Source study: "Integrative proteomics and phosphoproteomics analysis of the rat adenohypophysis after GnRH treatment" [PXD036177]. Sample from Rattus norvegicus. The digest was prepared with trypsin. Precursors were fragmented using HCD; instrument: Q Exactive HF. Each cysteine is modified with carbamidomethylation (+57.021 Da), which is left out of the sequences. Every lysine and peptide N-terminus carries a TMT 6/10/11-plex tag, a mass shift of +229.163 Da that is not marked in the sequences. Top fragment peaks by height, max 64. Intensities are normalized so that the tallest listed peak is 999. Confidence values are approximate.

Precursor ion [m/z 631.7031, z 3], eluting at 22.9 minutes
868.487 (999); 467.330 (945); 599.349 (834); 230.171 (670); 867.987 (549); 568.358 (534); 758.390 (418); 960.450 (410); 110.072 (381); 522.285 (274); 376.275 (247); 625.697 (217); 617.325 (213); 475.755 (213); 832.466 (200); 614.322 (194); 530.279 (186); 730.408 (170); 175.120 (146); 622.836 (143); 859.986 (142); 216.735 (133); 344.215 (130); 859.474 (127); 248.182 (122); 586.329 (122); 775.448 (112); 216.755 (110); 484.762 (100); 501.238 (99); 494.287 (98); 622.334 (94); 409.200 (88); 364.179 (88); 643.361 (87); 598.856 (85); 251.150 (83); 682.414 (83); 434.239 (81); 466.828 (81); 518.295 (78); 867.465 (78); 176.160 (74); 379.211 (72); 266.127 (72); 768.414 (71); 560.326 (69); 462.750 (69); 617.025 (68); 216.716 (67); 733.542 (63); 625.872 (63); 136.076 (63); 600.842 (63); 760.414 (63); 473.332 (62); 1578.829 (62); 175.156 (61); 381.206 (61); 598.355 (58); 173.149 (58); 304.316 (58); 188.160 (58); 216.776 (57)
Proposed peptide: NGEIDSDTVKK (prob. 0.99)
Formula: C73[13C]12H144N17[15N]3O27
Precursor error: +2.7 ppm
Matched intensity: 36%
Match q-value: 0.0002
Protein's organism: Rattus norvegicus
Order not shown by the fragments: G2-E3, S6-D7, T8-V9
Ions assigned: 230.171 -> cleaved tag, 344.215 -> b1, 376.275 -> y1, 467.330 -> y4++, 530.279 -> b3, 568.358 -> y6++, 625.697 -> precursor-H2O+++, 625.872 -> y7++, 643.361 -> b4, 682.414 -> y8++, 733.542 -> y2, 758.390 -> b5, 775.448 -> y10++, 960.450 -> b7